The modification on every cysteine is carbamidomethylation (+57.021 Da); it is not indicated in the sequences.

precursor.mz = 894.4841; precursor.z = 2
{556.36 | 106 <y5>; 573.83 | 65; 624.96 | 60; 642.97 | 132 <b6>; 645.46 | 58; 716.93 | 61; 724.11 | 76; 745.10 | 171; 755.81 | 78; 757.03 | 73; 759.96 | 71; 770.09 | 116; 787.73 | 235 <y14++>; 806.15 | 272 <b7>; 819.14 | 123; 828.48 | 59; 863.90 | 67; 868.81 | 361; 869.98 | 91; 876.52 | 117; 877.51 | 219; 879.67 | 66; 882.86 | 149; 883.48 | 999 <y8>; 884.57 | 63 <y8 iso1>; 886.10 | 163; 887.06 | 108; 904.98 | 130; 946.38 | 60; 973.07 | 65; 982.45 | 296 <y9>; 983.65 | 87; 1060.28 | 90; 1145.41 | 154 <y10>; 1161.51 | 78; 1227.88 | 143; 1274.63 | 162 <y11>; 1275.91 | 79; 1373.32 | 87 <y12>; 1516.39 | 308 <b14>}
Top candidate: TLSLVEYVPTEGNIPR - 0.99
Modified residues: none | Calculated mass: 1786.9465 Da | Precursor mass error: +4.0 ppm | Share of listed intensity explained: 48% | Cleavages seen: 8 of 15 | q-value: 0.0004 | Protein match: 6-phosphogluconolactonase (C8U37_105129, A0A2T5IN36) | Residues: 278-293 | Taxon: Trichococcus patagoniensis | Measured neutral mass: 1786.954 Da

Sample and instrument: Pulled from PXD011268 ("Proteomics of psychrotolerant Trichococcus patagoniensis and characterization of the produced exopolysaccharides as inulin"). Sample: Trichococcus patagoniensis. Recorded for this sample: strain: DSM 18806T; material: cells; treatment: growth at 30 °C; extract: French press lysate, in-gel tryptic digest; fraction: gel slice c. Proteolysis was carried out with trypsin. Fragmentation was carried out by CID, with LTQ Orbitrap as the instrument. Fragments were measured at unit resolution, so match them within 0.5 m/z.